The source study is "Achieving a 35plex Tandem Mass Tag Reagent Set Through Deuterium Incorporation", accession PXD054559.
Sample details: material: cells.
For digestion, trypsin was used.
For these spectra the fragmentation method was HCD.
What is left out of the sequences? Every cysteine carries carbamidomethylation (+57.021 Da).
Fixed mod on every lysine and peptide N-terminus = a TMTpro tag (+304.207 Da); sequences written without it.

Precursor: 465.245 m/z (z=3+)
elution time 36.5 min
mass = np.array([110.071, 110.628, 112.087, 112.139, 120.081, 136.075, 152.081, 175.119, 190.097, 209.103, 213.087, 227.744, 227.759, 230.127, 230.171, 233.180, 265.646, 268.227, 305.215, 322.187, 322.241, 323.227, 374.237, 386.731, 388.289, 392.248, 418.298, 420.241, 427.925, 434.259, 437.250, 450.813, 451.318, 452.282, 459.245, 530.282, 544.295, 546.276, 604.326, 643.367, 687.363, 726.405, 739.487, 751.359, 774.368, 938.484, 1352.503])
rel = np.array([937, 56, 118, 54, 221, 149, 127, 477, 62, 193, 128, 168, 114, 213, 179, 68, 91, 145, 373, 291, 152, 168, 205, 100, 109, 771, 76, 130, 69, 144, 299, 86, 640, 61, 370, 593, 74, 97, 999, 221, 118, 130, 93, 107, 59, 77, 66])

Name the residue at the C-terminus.
Residue: arginine (R).

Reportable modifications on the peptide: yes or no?
Yes, the peptide is modified: oxidation on M4.

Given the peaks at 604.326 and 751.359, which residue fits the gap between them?
Gap of 147.033 observed, consistent with residue mass 147.035 for methionine (M) with oxidation.

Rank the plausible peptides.
SPDM(+15.99)LAHFR
Estimated probability: 99%

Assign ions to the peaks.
[(110.071, "immonium H"), (112.087, "immonium R-17"), (120.081, "immonium F"), (175.119, "y1"), (209.103, "internal-AH"), (213.087, "internal-PD"), (230.127, "y3^2"), (265.646, "y4^2"), (305.215, "cleaved tag"), (322.187, "y2"), (392.248, "b1"), (459.245, "y3"), (530.282, "y4"), (604.326, "b3"), (643.367, "y5"), (687.363, "b4-64"), (726.405, "y6-64"), (751.359, "b4"), (938.484, "y8-64")]

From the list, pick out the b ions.
b1, b3 and b4.

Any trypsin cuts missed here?
No site was missed.

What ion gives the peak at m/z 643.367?
That's y5 at m/z 643.367, in other words the last 5 residues (LAHFR), charge 1+.

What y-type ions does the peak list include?
y1, y2, y3, y4 and y5.